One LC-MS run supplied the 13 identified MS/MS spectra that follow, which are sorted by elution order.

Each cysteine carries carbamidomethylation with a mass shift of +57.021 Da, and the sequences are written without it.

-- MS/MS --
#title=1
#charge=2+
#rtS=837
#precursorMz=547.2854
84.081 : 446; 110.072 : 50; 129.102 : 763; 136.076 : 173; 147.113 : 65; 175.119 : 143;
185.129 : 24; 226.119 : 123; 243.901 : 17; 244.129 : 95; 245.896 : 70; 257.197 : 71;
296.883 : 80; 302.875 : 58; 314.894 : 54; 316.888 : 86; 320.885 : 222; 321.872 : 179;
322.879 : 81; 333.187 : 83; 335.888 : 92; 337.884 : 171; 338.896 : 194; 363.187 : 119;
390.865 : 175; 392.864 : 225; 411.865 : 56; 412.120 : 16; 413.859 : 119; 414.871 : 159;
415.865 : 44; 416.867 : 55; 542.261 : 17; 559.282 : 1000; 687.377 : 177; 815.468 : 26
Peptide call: YDKKPESAR (99%)
Modifications: none; Molecular formula: C47H76N14O16; Calculated mass: 1092.5564 Da; Explained intensity: 37%
Assignments: Imm-K-NH3 at 84.081, Imm-Y at 136.076, y1 at 175.119, y3 at 333.187, y5-NH3 at 542.261, y5 at 559.282, y6 at 687.377, y7 at 815.468

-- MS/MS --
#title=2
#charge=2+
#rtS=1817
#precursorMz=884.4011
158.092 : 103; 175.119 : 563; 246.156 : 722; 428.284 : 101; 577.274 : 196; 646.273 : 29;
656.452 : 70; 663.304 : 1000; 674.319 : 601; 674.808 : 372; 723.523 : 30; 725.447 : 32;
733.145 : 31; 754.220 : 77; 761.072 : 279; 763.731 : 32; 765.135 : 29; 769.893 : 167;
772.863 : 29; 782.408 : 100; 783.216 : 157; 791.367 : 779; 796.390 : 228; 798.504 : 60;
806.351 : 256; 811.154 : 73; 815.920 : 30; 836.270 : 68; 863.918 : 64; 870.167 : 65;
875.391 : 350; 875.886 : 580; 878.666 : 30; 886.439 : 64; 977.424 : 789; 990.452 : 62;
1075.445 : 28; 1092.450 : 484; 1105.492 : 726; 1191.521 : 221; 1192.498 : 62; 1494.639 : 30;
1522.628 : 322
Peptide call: FSADRVDAQDNSSEAR (99%)
Modifications: none; Molecular formula: C70H110N24O30; Calculated mass: 1766.7820 Da; Explained intensity: 75%; Species: Arabidopsis thaliana
Assignments: y1-NH3 at 158.092, y1 at 175.119, y2 at 246.156, b5 at 577.274, y6-NH3 at 646.273, y6 at 663.304, y12^2 at 674.319, b7 at 791.367, parent-H2O^2 at 875.391, parent-NH3^2 at 875.886, y9 at 977.424, b9 at 990.452, y10 at 1092.450, b10 at 1105.492, y11 at 1191.521, a14 at 1494.639, b14 at 1522.628

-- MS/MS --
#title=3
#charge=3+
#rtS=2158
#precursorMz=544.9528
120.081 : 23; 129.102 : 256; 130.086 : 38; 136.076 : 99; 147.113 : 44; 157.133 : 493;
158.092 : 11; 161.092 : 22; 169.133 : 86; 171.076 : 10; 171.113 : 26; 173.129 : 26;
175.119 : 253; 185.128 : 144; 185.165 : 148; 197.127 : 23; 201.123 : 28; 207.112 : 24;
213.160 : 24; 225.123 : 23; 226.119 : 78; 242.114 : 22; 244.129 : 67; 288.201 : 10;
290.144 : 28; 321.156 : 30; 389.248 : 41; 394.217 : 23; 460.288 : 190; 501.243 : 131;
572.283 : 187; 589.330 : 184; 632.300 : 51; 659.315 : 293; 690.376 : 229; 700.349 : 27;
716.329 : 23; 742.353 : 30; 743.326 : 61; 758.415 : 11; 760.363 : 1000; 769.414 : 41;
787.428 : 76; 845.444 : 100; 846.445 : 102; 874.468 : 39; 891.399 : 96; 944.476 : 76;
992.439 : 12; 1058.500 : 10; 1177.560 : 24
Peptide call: VLDKTSDSPTEATLR (99%)
Modifications: none; Molecular formula: C68H117N19O27; Calculated mass: 1631.8366 Da; Explained intensity: 26%
Assignments: y1-NH3 at 158.092, y1 at 175.119, a2 at 185.165, b2 at 213.160, y2 at 288.201, y3 at 389.248, y7^2 at 394.217, y4 at 460.288, y5 at 589.330, y6 at 690.376, b7-NH3 at 742.353, y7-H2O at 769.414, y7 at 787.428, y8 at 874.468, y10-H2O at 1058.500, y11 at 1177.560

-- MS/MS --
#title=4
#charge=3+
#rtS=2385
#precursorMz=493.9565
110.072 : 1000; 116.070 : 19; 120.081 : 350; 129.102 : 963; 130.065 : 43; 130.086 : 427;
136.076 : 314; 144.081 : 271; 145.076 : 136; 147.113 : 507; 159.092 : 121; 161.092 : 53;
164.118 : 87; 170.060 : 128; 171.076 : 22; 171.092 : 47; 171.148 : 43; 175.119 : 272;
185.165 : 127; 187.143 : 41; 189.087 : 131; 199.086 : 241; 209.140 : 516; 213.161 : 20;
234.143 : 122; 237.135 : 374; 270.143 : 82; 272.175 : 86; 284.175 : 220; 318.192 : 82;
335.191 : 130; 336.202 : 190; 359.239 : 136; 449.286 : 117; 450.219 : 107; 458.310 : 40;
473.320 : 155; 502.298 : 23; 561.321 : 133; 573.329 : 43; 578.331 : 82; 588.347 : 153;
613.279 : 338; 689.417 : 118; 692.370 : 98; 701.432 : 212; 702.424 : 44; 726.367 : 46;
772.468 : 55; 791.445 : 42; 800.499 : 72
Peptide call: HVVLENVKEATLK (99%)
Modifications: none; Molecular formula: C66H114N18O20; Calculated mass: 1478.8457 Da; Explained intensity: 52%; Species: Arabidopsis thaliana
Assignments: Imm-H at 110.072, y1-H2O at 129.102, y1-NH3 at 130.086, y1 at 147.113, int VL-CO at 185.165, a2 at 209.140, int VL at 213.161, b2 at 237.135, b3-H2O at 318.192, b3 at 336.202, b4 at 449.286, y5 at 561.321, b5 at 578.331, y6 at 689.417, b6 at 692.370, b7 at 791.445

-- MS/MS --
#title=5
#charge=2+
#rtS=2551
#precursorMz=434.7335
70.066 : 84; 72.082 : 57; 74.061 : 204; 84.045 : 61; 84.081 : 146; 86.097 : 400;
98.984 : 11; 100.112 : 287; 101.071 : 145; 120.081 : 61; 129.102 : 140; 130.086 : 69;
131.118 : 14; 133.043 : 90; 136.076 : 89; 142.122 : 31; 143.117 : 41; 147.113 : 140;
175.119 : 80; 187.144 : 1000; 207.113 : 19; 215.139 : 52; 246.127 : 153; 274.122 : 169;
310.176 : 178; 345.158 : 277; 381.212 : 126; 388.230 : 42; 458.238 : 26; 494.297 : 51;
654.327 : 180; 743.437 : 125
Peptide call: TLCLAYK (99%)
Modifications: only the fixed ones; Molecular formula: C39H65N9O11S; Calculated mass: 867.4524 Da; Explained intensity: 76%; Species: Arabidopsis thaliana
Assignments: a1 at 74.061, Imm-K-NH3 at 84.081, Imm-L/I at 86.097, y1-H2O at 129.102, y1-NH3 at 130.086, Imm-C(cam) at 133.043, Imm-Y at 136.076, y1 at 147.113, a2 at 187.144, b2 at 215.139, int LC-CO at 246.127, int LC at 274.122, y2 at 310.176, int CLA at 345.158, y3 at 381.212, y4 at 494.297, y5 at 654.327

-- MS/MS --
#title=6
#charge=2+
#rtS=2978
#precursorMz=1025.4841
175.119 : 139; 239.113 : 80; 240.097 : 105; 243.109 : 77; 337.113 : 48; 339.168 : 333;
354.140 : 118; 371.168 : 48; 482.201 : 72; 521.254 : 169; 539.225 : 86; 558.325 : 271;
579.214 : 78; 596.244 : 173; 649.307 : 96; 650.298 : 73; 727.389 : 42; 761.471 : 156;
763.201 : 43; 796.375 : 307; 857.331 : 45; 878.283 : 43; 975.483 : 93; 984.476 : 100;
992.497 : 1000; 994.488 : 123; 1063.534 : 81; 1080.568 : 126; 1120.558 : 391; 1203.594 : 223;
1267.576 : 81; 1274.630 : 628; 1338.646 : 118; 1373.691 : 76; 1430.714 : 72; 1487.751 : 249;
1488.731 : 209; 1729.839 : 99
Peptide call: QQNQGGVAM[Oxidation]GAPVFQGGMTR (99%)
Modifications: oxidation on M9; Molecular formula: C84H136N28O28S2; Calculated mass: 2048.9520 Da; Explained intensity: 73%
Assignments: y1 at 175.119, b2-H2O at 239.113, b2-NH3 at 240.097, int QN at 243.109, b3-NH3 at 354.140, b3 at 371.168, b4-NH3 at 482.201, y5 at 521.254, b5-NH3 at 539.225, b6-NH3 at 596.244, y6 at 649.307, y7 at 796.375, y9-NH3 at 975.483, y9 at 992.497, y10 at 1063.534, y11 at 1120.558, y12-CH4SO at 1203.594, y12 at 1267.576, y13-CH4SO at 1274.630, y13 at 1338.646, y14-CH4SO at 1373.691, y15-CH4SO at 1430.714, y16-CH4SO at 1487.751, y18-CH4SO at 1729.839

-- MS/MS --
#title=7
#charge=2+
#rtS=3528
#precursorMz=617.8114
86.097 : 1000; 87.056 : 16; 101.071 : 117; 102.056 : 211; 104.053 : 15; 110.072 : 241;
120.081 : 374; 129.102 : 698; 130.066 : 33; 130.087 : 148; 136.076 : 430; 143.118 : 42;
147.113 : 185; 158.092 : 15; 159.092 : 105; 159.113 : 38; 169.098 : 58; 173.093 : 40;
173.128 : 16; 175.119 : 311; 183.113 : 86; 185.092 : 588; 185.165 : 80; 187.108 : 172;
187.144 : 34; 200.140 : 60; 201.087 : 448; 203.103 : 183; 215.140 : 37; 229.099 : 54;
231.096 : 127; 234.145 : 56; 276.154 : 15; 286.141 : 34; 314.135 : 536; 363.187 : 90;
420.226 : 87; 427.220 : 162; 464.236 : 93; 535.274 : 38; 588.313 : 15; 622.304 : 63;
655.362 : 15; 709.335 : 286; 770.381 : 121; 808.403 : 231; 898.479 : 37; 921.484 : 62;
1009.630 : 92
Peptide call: [Acetyl]-AAELVSSATSEK (99%)
Modifications: acetylation on the N-terminus; Molecular formula: C51H87N13O22; Calculated mass: 1233.6089 Da; Explained intensity: 65%; Species: Arabidopsis thaliana
Assignments: Imm-L/I at 86.097, Imm-E at 102.056, y1-H2O at 129.102, y1-NH3 at 130.087, y1 at 147.113, int VS-CO at 159.113, int VS-H2O at 169.098, int AT at 173.093, b2 at 185.092, int VS at 187.108, int AE at 201.087, y2 at 276.154, a3 at 286.141, b3 at 314.135, y3 at 363.187, b4 at 427.220, y4 at 464.236, y5 at 535.274, y6 at 622.304, y7 at 709.335, y8 at 808.403, y9 at 921.484

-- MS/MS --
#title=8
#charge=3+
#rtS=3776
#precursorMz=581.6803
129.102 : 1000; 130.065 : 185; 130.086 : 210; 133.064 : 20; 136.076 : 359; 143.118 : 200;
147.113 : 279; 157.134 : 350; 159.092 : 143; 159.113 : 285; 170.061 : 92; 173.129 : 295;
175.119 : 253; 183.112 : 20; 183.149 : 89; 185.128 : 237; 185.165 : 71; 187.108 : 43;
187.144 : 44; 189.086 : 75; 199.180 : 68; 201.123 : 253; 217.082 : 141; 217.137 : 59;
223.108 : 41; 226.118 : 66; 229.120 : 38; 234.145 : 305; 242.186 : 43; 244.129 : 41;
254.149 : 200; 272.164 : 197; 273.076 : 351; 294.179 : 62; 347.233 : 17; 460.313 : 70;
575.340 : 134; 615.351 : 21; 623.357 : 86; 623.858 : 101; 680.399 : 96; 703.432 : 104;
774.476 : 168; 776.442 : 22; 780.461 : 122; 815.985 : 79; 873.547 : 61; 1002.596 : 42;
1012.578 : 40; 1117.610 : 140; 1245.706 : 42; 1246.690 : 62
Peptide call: LASLLKDEVAKDLLSK (99%)
Modifications: none; Molecular formula: C78H139N19O25; Calculated mass: 1742.0190 Da; Explained intensity: 47%
Assignments: y1-H2O at 129.102, y1-NH3 at 130.086, y1 at 147.113, a2 at 157.134, b2 at 185.128, y2 at 234.145, b3-H2O at 254.149, y3 at 347.233, y4 at 460.313, y5 at 575.340, y11^2 at 623.357, y11^2 13C at 623.858, y6 at 703.432, y7 at 774.476, y8 at 873.547, y10 at 1117.610, y11 at 1245.706

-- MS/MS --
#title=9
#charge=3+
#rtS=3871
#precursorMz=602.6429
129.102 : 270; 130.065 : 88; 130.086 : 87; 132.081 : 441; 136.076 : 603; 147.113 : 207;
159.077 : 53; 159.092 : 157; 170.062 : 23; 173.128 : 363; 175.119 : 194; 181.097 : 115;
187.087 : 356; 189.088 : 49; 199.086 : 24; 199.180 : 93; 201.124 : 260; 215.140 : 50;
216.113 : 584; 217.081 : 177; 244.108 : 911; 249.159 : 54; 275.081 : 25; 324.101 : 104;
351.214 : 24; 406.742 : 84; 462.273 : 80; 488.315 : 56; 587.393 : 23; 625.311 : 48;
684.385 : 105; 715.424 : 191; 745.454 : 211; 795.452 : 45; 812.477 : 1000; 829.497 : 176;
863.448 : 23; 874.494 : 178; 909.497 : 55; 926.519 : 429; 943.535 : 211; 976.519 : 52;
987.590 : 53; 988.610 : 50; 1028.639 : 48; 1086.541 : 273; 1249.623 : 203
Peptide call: GWISIYCNPPRPAFK (99%)
Modifications: only the fixed ones; Molecular formula: C85H124N22O20S; Calculated mass: 1804.9083 Da; Explained intensity: 67%
Assignments: y1-H2O at 129.102, y1-NH3 at 130.086, Imm-Y at 136.076, y1 at 147.113, Imm-W at 159.092, int IS-CO at 173.128, int IS at 201.124, a2 at 216.113, b2 at 244.108, int CN at 275.081, int YC at 324.101, int PPR at 351.214, y7^2 at 406.742, y4 at 462.273, y10^2 at 625.311, y6 at 715.424, y7-NH3 at 795.452, y7 at 812.477, y8-NH3 at 909.497, y8 at 926.519, y9 at 1086.541, y10 at 1249.623

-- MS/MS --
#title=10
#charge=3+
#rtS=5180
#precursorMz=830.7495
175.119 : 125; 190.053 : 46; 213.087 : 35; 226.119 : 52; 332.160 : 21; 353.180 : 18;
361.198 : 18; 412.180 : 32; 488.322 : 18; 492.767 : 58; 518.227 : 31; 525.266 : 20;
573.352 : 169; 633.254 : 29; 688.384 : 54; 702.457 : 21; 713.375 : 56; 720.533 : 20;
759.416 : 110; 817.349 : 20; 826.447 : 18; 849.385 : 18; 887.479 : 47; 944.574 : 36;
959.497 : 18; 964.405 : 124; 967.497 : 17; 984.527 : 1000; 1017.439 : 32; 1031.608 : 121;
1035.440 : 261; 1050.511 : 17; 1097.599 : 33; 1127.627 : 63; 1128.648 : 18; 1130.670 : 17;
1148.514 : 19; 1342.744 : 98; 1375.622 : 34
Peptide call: FPSPAYADDALGSTIPQADLVWR (99%)
Modifications: none; Molecular formula: C114H168N28O35; Calculated mass: 2489.2227 Da; Explained intensity: 79%
Assignments: y1 at 175.119, int PQ at 226.119, b3 at 332.160, int PSPA at 353.180, y2 at 361.198, int PQAD at 412.180, y8^2 at 492.767, int PAYAD at 518.227, int PQADL at 525.266, y4 at 573.352, int PAYADD at 633.254, y5 at 688.384, y6 at 759.416, b8 at 849.385, y7 at 887.479, b9 at 964.405, y8-NH3 at 967.497, y8 at 984.527, b10-H2O at 1017.439, b10 at 1035.440, y9 at 1097.599, b11 at 1148.514, b14-H2O at 1375.622

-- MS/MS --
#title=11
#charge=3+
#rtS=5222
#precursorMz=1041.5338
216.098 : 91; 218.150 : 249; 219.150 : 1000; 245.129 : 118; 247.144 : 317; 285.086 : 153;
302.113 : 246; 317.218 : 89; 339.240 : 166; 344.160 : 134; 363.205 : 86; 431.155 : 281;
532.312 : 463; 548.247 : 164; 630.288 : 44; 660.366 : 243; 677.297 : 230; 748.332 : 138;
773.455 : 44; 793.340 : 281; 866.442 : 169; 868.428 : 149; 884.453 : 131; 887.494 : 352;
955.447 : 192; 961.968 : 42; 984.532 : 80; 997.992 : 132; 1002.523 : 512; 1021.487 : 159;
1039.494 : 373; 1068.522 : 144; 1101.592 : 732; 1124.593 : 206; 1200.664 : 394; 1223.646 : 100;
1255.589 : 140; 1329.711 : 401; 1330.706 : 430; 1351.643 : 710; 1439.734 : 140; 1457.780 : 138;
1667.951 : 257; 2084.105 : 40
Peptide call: FVWDEAKYPTMSPLKEVVDNIQSQVAK (99%)
Modifications: none; Molecular formula: C142H220N34O43S; Calculated mass: 3121.5794 Da; Explained intensity: 73%; Species: Arabidopsis thaliana
Assignments: int QS at 216.098, y2 at 218.150, a2 at 219.150, b2 at 247.144, int WD at 302.113, y3 at 317.218, int PLK at 339.240, int AKY at 363.205, int WDE at 431.155, y5 at 532.312, b4 at 548.247, y6 at 660.366, b5 at 677.297, b6 at 748.332, y7 at 773.455, y8 at 887.494, b16^2 at 961.968, y9 at 1002.523, b8-H2O at 1021.487, b8 at 1039.494, y10 at 1101.592, y11 at 1200.664, y22^2 at 1223.646, y12 at 1329.711, y12 13C at 1330.706, y13 at 1457.780, y15 at 1667.951, y19 at 2084.105

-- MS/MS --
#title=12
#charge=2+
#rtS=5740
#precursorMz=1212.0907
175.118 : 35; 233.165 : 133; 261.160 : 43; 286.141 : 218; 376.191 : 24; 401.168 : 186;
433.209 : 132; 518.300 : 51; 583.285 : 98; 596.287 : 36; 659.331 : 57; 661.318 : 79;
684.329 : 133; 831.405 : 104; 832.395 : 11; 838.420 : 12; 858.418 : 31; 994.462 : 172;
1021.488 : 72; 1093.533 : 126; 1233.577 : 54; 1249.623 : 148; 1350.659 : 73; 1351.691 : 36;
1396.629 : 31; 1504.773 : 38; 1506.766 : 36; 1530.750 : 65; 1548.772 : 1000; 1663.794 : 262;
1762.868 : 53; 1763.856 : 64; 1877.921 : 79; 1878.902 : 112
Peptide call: FLDGLDVDPTTGVVYFTSFSSR (99%)
Modifications: none; Molecular formula: C111H163N25O36; Calculated mass: 2422.1693 Da; Explained intensity: 83%
Assignments: y1 at 175.118, a2 at 233.165, b2 at 261.160, int LDG at 286.141, b3 at 376.191, int DGLD at 401.168, b4 at 433.209, y5 at 583.285, b6 at 661.318, y6 at 684.329, y7 at 831.405, y15^2 at 832.395, y8 at 994.462, y9 at 1093.533, y11 at 1249.623, y12 at 1350.659, y14-H2O at 1530.750, y14 at 1548.772, y15 at 1663.794, y16 at 1762.868, y17 at 1877.921

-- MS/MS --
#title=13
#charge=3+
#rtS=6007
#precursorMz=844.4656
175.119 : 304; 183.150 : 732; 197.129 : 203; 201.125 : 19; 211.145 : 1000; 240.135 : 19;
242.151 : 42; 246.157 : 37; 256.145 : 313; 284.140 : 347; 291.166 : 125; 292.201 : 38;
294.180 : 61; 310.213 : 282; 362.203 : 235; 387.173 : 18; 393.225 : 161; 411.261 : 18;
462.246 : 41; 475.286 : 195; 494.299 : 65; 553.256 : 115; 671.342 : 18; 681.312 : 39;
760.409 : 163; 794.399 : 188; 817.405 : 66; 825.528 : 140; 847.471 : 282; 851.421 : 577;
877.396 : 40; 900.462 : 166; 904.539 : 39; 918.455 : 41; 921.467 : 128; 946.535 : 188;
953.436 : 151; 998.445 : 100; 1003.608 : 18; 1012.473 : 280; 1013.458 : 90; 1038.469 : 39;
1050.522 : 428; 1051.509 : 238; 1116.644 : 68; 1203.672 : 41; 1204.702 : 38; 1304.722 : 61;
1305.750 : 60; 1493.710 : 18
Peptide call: GTVM[Oxidation]ELGITPIVTSGLVMQLLAGSK (90%)
Modifications: oxidation on M4; Molecular formula: C111H195N27O35S2; Calculated mass: 2530.3750 Da; Explained intensity: 17%
Assignments: b3-H2O at 240.135, y3 at 291.166, y4 at 362.203, b4-H2O at 387.173, y5 at 475.286, b8 at 817.405, y8 at 847.471, b9 at 918.455, y9 at 946.535, y11 at 1116.644, y12 at 1203.672, y13 at 1304.722

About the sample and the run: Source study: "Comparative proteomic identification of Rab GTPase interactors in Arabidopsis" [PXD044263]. Species of origin: Arabidopsis thaliana. Sample details: strain: Col-0; material: roots; treatment: naphthyl acetic acid; dose: 5 µM; time: 3 days after treatment (17 days growth); medium: 0.3x Murashige and Skoog, 1% sucrose, liquid; extract: anti-GFP co-immunoprecipitation of crosslinked microsomes. The peptides come from proteins digested with trypsin. The experiment used Q Exactive as its mass spectrometer.